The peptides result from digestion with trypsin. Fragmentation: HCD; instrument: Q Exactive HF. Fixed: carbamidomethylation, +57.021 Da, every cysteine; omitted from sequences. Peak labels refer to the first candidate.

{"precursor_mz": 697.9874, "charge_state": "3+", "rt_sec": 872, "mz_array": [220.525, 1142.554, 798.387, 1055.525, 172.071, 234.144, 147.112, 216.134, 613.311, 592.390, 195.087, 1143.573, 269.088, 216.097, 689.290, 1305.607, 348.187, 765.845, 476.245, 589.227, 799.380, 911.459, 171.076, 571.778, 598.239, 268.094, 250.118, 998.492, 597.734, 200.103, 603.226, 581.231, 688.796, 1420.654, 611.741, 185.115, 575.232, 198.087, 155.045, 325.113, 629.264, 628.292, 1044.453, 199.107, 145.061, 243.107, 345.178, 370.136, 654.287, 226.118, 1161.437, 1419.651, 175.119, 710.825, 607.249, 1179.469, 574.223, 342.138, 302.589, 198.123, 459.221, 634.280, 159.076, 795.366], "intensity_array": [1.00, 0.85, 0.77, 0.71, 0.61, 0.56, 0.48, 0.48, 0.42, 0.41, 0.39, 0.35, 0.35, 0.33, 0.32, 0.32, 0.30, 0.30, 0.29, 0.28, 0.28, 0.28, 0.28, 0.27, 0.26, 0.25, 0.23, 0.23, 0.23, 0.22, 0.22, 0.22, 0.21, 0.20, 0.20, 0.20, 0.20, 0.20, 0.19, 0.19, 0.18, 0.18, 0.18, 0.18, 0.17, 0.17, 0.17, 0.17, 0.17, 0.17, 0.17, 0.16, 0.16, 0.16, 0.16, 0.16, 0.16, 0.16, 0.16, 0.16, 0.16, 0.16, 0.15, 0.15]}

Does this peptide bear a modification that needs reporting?
No modifications to list.

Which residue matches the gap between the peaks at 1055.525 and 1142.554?
It works out to 87.029, which fits serine (S) (residue mass 87.032).

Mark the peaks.
147.112 [y1] | 348.187 [y3] | 476.245 [y4] | 613.311 [y5] | 798.387 [y7] | 911.459 [y8] | 998.492 [y9] | 1055.525 [y10] | 1142.554 [y11] | 571.778 [y11^2] | 1305.607 [y12] | 1419.651 [y13] | 172.071 [b2] | 459.221 [y4-NH3] | 765.845 [y14-NH3^2] | 155.045 [b2-NH3] | 269.088 [b3-NH3] | 370.136 [b4-NH3] | 345.178 [SGSL internal] | 1420.654 [y13 13C]

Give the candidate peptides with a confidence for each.
GNNTSAQNYSGSLGQHQSNK (near certain)

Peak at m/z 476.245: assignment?
m/z 476.245, ion y4, the last 4 residues (QSNK), charge 1+.